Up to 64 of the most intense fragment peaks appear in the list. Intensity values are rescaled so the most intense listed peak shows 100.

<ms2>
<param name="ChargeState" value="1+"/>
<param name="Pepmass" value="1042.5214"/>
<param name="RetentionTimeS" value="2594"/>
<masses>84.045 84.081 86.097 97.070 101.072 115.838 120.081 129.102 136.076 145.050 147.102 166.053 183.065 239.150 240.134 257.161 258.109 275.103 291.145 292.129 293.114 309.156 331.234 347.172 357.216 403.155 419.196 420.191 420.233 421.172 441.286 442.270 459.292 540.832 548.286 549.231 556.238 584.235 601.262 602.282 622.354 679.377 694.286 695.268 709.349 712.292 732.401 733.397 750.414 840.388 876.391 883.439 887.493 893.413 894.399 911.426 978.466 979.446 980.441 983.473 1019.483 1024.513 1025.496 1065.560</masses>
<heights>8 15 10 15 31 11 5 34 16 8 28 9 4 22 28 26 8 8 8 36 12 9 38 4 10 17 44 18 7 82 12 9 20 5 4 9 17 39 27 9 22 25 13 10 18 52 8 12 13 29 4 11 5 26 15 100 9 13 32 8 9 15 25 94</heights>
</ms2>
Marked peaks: 84.045: imm E-H2O, 84.081: imm K-NH3, 86.097: imm L/I, 101.072: imm Q, 136.076: imm Y, 257.161: internal QK, 258.109: internal EQ, 292.129: internal QY, 293.114: b2, 331.234: y3, 420.191: internal QYQ, 421.172: b3, 442.270: y4-NH3, 459.292: y4, 548.286: internal QYQK, 549.231: internal EQYQ, 556.238: a4, 584.235: b4, 622.354: y5, 694.286: b5-H2O, 695.268: b5-NH3, 712.292: b5, 750.414: y6, 840.388: b6, 893.413: b7-H2O, 894.399: b7-NH3, 911.426: b7, 1024.513: precursor-H2O, 1025.496: precursor-NH3
Putative peptide: YEQYQKAL [0.99]
Modified residues: none | Formula: C48H71N11O15 | Share of listed intensity explained: 56% | Backbone bonds with an ion: 6 of 7 | Neutral mass: 1041.514 Da | Residues the ladder does not order: Y1-E2

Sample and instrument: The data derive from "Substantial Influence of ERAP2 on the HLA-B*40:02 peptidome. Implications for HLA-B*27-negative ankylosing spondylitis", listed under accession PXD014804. Origin (species): Homo sapiens. Sample conditions: strain: HMy2.C1R transfected with HLA-B*40:02; material: B lymphoblastoid cells; extract: HLA class I-bound peptides (W6/32 immunoaffinity, acid elution). Digestion enzyme: none used. Instrument: Q Exactive (fragmentation by HCD).